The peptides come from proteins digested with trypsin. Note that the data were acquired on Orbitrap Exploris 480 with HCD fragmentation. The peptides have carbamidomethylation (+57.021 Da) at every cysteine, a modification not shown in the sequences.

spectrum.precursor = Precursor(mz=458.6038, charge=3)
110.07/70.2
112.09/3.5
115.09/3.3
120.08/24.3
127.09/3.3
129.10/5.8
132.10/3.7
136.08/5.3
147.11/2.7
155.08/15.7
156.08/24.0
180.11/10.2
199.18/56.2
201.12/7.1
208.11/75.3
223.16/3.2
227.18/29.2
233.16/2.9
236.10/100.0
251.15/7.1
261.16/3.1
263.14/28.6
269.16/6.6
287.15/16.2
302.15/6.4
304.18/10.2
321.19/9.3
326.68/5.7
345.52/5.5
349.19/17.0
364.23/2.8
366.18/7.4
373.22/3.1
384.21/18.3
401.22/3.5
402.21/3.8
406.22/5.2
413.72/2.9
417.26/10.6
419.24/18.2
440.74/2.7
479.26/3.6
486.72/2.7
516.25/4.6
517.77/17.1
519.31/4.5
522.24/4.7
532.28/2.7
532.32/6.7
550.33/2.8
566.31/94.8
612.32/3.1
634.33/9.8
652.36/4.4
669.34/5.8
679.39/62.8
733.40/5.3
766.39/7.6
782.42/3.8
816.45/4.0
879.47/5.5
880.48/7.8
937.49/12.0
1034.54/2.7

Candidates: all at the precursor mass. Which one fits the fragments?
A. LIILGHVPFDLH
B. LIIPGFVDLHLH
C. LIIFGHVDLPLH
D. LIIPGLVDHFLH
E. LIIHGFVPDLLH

Pick B, LIIPGFVDLHLH.

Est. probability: 99%
Fragment annotation: Imm-H = 110.07, Imm-F = 120.08, y1 = 156.08, a2 = 199.18, b2 = 227.18, y2-H2O = 251.15, y2 = 269.16, int(PGF) = 302.15, y9^3 = 345.52, int(LHL) = 364.23, int(DLH) = 366.18, int(PGFV) = 401.22, y3 = 406.22, y7^2 = 440.74, int(DLHL) = 479.26, int(PGFVD) = 516.25, y9^2 = 517.77, y4 = 519.31, y5 = 634.33, y6 = 733.40, y7 = 880.48, y8 = 937.49, y9 = 1034.54